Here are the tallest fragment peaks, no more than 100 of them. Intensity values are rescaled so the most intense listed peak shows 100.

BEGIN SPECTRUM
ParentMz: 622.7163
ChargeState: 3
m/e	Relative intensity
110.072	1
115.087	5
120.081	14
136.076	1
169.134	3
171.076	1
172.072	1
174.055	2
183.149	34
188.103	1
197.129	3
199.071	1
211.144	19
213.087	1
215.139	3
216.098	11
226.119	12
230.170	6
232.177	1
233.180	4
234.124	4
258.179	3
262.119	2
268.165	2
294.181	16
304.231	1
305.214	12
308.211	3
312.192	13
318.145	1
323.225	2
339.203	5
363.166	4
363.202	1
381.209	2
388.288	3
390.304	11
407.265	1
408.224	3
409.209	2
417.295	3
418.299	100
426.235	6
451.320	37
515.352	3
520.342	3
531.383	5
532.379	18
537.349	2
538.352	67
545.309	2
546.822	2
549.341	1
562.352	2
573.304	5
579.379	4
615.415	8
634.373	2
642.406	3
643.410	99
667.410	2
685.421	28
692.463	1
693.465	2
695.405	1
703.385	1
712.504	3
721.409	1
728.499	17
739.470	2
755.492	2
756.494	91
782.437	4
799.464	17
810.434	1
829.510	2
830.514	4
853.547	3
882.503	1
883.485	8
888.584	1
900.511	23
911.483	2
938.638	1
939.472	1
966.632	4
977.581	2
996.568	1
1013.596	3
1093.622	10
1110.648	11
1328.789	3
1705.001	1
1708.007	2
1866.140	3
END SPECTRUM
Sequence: (+304.21)-LPQLPITNFSK(+304.21) (99%)
Chemical formula: C75[13C]14H146N16[15N]4O22
Calculated monoisotopic mass: 1865.1272 Da
Matched intensity: 86%
Backbone bonds with an ion: 10 of 10
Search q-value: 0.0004
Source protein: Filamin-A isoform X1 (FLNA, A0A9F2N943)
Protein's organism: Python bivittatus
Neutral mass: 1865.127 Da
Residues the ladder does not order: none
Identified fragments: [(418.299, "b1"), (643.410, "b3"), (756.494, "b4"), (538.352, "y2"), (451.320, "y1"), (183.149, "internal-LP-CO"), (685.421, "y3"), (900.511, "y5"), (211.144, "internal-LP"), (728.499, "a4"), (799.464, "y4"), (294.181, "internal-PIT-H2O"), (120.081, "imm F"), (312.192, "internal-PIT"), (226.119, "internal-PQ"), (305.214, "tag ion"), (390.304, "a1"), (216.098, "internal-TN"), (1110.648, "y7"), (1093.622, "y7-NH3"), (883.485, "y5-NH3"), (615.415, "a3"), (426.235, "internal-PITN"), (573.304, "internal-PITNF"), (339.203, "internal-PQL"), (234.124, "internal-NF-CO"), (782.437, "y4-NH3"), (966.632, "b6"), (363.166, "internal-TNF"), (853.547, "b5"), (215.139, "internal-IT"), (515.352, "b2"), (1013.596, "y6"), (520.342, "y2-H2O"), (1866.140, "p"), (1328.789, "b9"), (197.129, "internal-IT-H2O"), (262.119, "internal-NF"), (739.470, "b4-NH3"), (667.410, "y3-H2O"), (546.822, "y7-H2O^2"), (882.503, "y5-H2O"), (996.568, "y6-NH3"), (549.341, "internal-PQLPI"), (938.638, "a6"), (188.103, "internal-TN-CO")]

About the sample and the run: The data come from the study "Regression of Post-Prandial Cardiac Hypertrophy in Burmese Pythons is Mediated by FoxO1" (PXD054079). The sample comes from Python bivittatus. Ventricle lysed in SDS buffer, reduced/alkylated, SP3 digestion with Lys-C/trypsin, TMTpro 16-plex labelling, high-pH reversed-phase fractionation into 12 fractions, nano C18 LC on Q Exactive HF-X, HCD MS2 data-dependent top-15. Recorded for this sample: material: heart ventricle tissue; mixed: pooled feeding timepoints (TMT multiplex). The proteins were cleaved with trypsin. For these measurements the instrument was Q Exactive HF-X. Where isotope peaks gave a fragment's charge, it was converted to its singly charged m/z.